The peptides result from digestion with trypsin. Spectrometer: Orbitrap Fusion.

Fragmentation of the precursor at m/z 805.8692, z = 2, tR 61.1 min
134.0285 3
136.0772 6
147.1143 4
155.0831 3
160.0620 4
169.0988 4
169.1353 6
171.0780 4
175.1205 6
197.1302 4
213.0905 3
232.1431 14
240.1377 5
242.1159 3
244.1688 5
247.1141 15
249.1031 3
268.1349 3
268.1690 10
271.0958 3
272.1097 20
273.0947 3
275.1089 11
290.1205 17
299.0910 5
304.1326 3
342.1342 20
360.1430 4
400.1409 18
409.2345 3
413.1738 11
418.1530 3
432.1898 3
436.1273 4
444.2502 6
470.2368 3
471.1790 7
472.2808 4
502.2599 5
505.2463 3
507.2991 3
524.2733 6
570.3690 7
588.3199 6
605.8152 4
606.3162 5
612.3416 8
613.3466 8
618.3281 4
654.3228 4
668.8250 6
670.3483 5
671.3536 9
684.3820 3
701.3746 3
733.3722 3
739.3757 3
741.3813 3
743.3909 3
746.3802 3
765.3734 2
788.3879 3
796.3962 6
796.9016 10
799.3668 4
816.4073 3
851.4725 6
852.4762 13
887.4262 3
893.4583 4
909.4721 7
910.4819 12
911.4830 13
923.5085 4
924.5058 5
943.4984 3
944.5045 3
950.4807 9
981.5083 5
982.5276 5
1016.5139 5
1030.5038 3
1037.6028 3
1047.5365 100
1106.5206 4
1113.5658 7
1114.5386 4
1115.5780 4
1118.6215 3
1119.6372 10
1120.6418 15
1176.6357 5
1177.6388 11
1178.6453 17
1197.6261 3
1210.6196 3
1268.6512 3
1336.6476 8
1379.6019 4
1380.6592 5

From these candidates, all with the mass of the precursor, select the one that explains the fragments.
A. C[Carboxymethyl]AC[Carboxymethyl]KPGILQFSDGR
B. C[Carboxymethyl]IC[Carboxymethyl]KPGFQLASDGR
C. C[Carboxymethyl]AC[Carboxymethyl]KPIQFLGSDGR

B, i.e. C[Carboxymethyl]IC[Carboxymethyl]KPGFQLASDGR. A count of matched b and y ions gives 3 for A, 16 for B and 3 for C.

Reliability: 0.99
Fragment matches:
ion	m/z
a1	134.0285
y1	175.1205
y2	232.1431
a2	247.1141
b2	275.1089
b3	436.1273
y5	505.2463
y10^2	524.2733
y11^2	588.3199
y6	618.3281
y12^2	668.8250
y7	746.3802
y8	893.4583
y9	950.4807
y10-NH3	1030.5038
y10	1047.5365
b9	1106.5206
y12	1336.6476
b12	1379.6019